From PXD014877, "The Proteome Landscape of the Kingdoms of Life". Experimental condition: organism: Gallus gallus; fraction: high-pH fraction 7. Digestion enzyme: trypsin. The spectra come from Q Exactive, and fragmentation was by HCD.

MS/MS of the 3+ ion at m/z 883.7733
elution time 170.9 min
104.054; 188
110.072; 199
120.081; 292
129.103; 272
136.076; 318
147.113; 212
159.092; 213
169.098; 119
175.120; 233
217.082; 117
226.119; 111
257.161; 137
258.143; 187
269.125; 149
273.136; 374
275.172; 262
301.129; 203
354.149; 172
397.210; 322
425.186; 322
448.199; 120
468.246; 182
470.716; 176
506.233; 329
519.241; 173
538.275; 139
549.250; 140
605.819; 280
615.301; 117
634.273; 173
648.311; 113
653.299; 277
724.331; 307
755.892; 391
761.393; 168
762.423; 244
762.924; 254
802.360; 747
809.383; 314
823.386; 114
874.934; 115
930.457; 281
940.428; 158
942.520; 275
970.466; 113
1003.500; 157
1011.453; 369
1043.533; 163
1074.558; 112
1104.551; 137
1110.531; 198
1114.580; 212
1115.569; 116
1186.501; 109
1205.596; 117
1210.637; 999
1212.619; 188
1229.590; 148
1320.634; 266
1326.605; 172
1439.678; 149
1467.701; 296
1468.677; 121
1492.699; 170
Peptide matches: {"H[+57.0215]GLEVSEMAVSELPGNPNAVWTVR": 0.25, "HGLEVSE[+57.0215]MAVSELPGNPNAVWTVR": 0.05, "HGLE[+57.0215]VSEMAVSELPGNPNAVWTVR": 0.05}
The fragments leave the site open.
Labelled peaks for the first candidate: immonium M 104.05, immonium H 110.07, immonium W 159.09, y1 175.12, y2-17 257.16, int. PGN 269.13, int. ELPG 397.21, b8^2+ 470.72, b9^2+ 506.23, y11^2+ 605.82, y14-18^2+ 761.39, b7 809.38, b8 940.43, y8 942.52, b9 1011.45, b10 1110.53, y11 1210.64, b23-17^2+ 1229.59, b12 1326.61, b13 1439.68